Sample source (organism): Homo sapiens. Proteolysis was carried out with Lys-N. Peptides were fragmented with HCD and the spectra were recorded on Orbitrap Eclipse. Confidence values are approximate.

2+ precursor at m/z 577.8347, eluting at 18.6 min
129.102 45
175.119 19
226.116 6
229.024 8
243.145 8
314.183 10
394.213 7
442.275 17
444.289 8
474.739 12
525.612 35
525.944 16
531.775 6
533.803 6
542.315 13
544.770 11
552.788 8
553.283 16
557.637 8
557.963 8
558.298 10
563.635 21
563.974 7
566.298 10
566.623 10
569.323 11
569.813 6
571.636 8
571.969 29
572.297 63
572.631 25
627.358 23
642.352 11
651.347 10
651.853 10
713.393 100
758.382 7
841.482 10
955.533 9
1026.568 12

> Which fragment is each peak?
y4 (444.289); y7 +PGD (713.393); y8 +K (841.482); y9 +N (955.533); y10 +A (1026.568); b3 +KAN (314.183); b4 +K (442.275); precursor-NH3++ (569.323)

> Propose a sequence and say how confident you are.
KANKPGDVVRA
Confidence: 0.99
Runners-up: -

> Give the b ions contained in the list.
b3 and b4.

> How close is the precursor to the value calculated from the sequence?
The error is -1.7 ppm, given a calculated m/z of 577.8357.

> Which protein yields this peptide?
Cytosol aminopeptidase (LAP3, P28838), residues 342 to 352.

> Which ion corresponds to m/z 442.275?
At m/z 442.275: b4, corresponding to the first 4 residues (KANK), charge 1+.